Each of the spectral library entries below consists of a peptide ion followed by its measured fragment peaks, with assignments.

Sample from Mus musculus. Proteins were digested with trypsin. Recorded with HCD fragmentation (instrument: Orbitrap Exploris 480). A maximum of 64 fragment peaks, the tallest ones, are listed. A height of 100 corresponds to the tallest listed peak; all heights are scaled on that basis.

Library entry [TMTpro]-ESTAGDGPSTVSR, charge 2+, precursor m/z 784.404
mz = 158.094, intensity = 2, label = y1-NH3
mz = 173.151, intensity = 1
mz = 175.120, intensity = 8, label = y1
mz = 230.172, intensity = 5
mz = 245.126, intensity = 1, label = y2-NH3
mz = 248.196, intensity = 2
mz = 250.121, intensity = 1
mz = 262.153, intensity = 2, label = y2
mz = 305.216, intensity = 4, label = intact tag
mz = 344.196, intensity = 2, label = y3-NH3
mz = 406.266, intensity = 3, label = a1
mz = 434.261, intensity = 7, label = b1
mz = 451.323, intensity = 1
mz = 462.271, intensity = 1, label = y4
mz = 512.865, intensity = 3
mz = 521.294, intensity = 3, label = b2
mz = 544.319, intensity = 2
mz = 574.405, intensity = 1
mz = 594.346, intensity = 1, label = a3
mz = 604.331, intensity = 1, label = b3-H2O
mz = 622.341, intensity = 4, label = b3
mz = 646.357, intensity = 3, label = y6
mz = 659.353, intensity = 3
mz = 685.367, intensity = 6, label = y7-H2O
mz = 686.350, intensity = 4, label = y7-NH3
mz = 693.380, intensity = 6, label = b4
mz = 703.379, intensity = 100, label = y7
mz = 740.418, intensity = 2
mz = 750.401, intensity = 2, label = b5
mz = 762.392, intensity = 2
mz = 775.398, intensity = 6, label = precursor-H2O^2
mz = 818.406, intensity = 1, label = y8
mz = 865.430, intensity = 22, label = b6
mz = 875.428, intensity = 3, label = y9
mz = 922.452, intensity = 7, label = b7
mz = 946.468, intensity = 2, label = y10
mz = 1047.514, intensity = 2, label = y11
mz = 1088.524, intensity = 1, label = b9-H2O
mz = 1106.535, intensity = 2, label = b9
mz = 1116.534, intensity = 1, label = y12-H2O
mz = 1134.548, intensity = 13, label = y12
mz = 1207.590, intensity = 2, label = b10
mz = 1263.594, intensity = 2
mz = 1320.615, intensity = 1
mz = 1335.628, intensity = 1
mz = 1338.636, intensity = 6
mz = 1352.650, intensity = 1
mz = 1362.634, intensity = 1
mz = 1367.648, intensity = 1
mz = 1368.661, intensity = 2
mz = 1388.656, intensity = 2
mz = 1389.645, intensity = 2
mz = 1392.659, intensity = 3
mz = 1393.662, intensity = 4
mz = 1394.660, intensity = 5
mz = 1395.663, intensity = 7
mz = 1405.669, intensity = 5
mz = 1406.667, intensity = 12
mz = 1407.664, intensity = 18
mz = 1410.674, intensity = 17
mz = 1411.678, intensity = 22
mz = 1412.682, intensity = 35
mz = 1439.671, intensity = 2
mz = 1440.675, intensity = 3
Match confidence: 0.99

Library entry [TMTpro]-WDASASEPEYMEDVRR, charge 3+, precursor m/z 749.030
mz = 136.077, intensity = 21, label = imm(Y)
mz = 159.078, intensity = 11
mz = 159.093, intensity = 16, label = imm(W)
mz = 175.120, intensity = 100, label = y1
mz = 199.109, intensity = 16
mz = 215.650, intensity = 25, label = y3^2
mz = 227.105, intensity = 24
mz = 230.172, intensity = 17
mz = 235.121, intensity = 20
mz = 248.196, intensity = 18
mz = 305.217, intensity = 18, label = intact tag
mz = 376.291, intensity = 16
mz = 388.291, intensity = 11
mz = 390.169, intensity = 10, label = internal-PEY
mz = 404.286, intensity = 47
mz = 413.266, intensity = 20, label = y3-NH3
mz = 415.212, intensity = 12
mz = 430.293, intensity = 30, label = y3
mz = 447.329, intensity = 36
mz = 451.324, intensity = 17
mz = 473.308, intensity = 38
mz = 484.740, intensity = 12, label = y7^2
mz = 485.240, intensity = 14, label = y7^2 isotope
mz = 491.297, intensity = 12, label = b1
mz = 528.296, intensity = 17, label = y4-NH3
mz = 539.287, intensity = 79
mz = 585.336, intensity = 22
mz = 597.315, intensity = 11
mz = 597.787, intensity = 58, label = y9^2
mz = 598.289, intensity = 59, label = y9^2 isotope
mz = 604.310, intensity = 28
mz = 604.811, intensity = 34
mz = 606.325, intensity = 44, label = b2
mz = 677.364, intensity = 37, label = b3
mz = 725.363, intensity = 12
mz = 746.386, intensity = 24, label = b4-H2O
mz = 764.397, intensity = 29, label = b4
mz = 775.413, intensity = 36
mz = 788.378, intensity = 17, label = y6-NH3
mz = 820.381, intensity = 12, label = y14^2
mz = 820.881, intensity = 44
mz = 822.418, intensity = 25
mz = 822.918, intensity = 37
mz = 835.434, intensity = 17, label = b5
mz = 854.416, intensity = 15
mz = 890.438, intensity = 11
mz = 904.457, intensity = 17, label = b6-H2O
mz = 922.466, intensity = 12, label = b6
mz = 951.444, intensity = 14, label = y7-NH3
mz = 1020.455, intensity = 17
mz = 1037.474, intensity = 14
mz = 1042.972, intensity = 25
mz = 1045.477, intensity = 27
mz = 1045.980, intensity = 48
mz = 1051.510, intensity = 16, label = b7
mz = 1080.490, intensity = 14, label = y8-NH3
mz = 1116.536, intensity = 97
mz = 1134.536, intensity = 11
mz = 1177.541, intensity = 17, label = y9-NH3
mz = 1178.547, intensity = 32
mz = 1194.567, intensity = 16, label = y9
mz = 1196.574, intensity = 15
mz = 1229.622, intensity = 27
mz = 1312.661, intensity = 23
Match confidence: 0.99

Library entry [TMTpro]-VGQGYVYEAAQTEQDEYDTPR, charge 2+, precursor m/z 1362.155
mz = 136.077, intensity = 6, label = imm(Y)
mz = 138.056, intensity = 8
mz = 175.120, intensity = 24, label = y1
mz = 204.089, intensity = 4
mz = 230.172, intensity = 20
mz = 232.179, intensity = 4
mz = 233.182, intensity = 5
mz = 255.148, intensity = 18, label = y2-NH3
mz = 272.174, intensity = 33, label = y2
mz = 305.217, intensity = 26, label = intact tag
mz = 312.169, intensity = 4
mz = 329.196, intensity = 30
mz = 355.212, intensity = 6, label = y3-H2O
mz = 356.196, intensity = 5, label = y3-NH3
mz = 373.223, intensity = 100, label = y3
mz = 376.291, intensity = 35, label = a1
mz = 404.286, intensity = 65, label = b1
mz = 461.309, intensity = 19, label = b2
mz = 478.335, intensity = 5
mz = 488.251, intensity = 9, label = y4
mz = 561.373, intensity = 11, label = a3
mz = 589.368, intensity = 29, label = b3
mz = 646.390, intensity = 20, label = b4
mz = 651.315, intensity = 23, label = y5
mz = 736.333, intensity = 4
mz = 762.347, intensity = 5, label = y13^2
mz = 780.359, intensity = 64, label = y6
mz = 781.459, intensity = 26, label = a5
mz = 809.455, intensity = 53, label = b5
mz = 880.530, intensity = 8, label = a6
mz = 895.386, intensity = 10, label = y7
mz = 908.524, intensity = 42, label = b6
mz = 1005.436, intensity = 4, label = y8-H2O
mz = 1006.424, intensity = 4, label = y8-NH3
mz = 1023.445, intensity = 16, label = y8
mz = 1043.595, intensity = 5, label = a7
mz = 1071.589, intensity = 15, label = b7
mz = 1152.491, intensity = 7, label = y9
mz = 1200.633, intensity = 18, label = b8
mz = 1201.636, intensity = 18, label = b8 isotope
mz = 1253.540, intensity = 11, label = y10
mz = 1254.542, intensity = 12, label = y10 isotope
mz = 1271.672, intensity = 11, label = b9
mz = 1342.708, intensity = 7, label = b10
mz = 1343.713, intensity = 9, label = b10 isotope
mz = 1353.650, intensity = 9, label = precursor-NH3^2
mz = 1364.578, intensity = 5, label = y11-NH3
mz = 1381.602, intensity = 8, label = y11
mz = 1452.636, intensity = 13, label = y12
mz = 1453.640, intensity = 18, label = y12 isotope
mz = 1470.767, intensity = 4, label = b11
mz = 1471.775, intensity = 6, label = b11 isotope
mz = 1523.674, intensity = 20, label = y13
mz = 1524.677, intensity = 27, label = y13 isotope
mz = 1652.714, intensity = 8, label = y14
mz = 1653.721, intensity = 18
mz = 1815.783, intensity = 13, label = y15
mz = 1816.785, intensity = 31
mz = 1915.853, intensity = 14
mz = 2135.943, intensity = 11
mz = 2321.022, intensity = 10
mz = 2563.158, intensity = 4
mz = 2564.155, intensity = 6
mz = 2567.186, intensity = 5
Match confidence: 0.99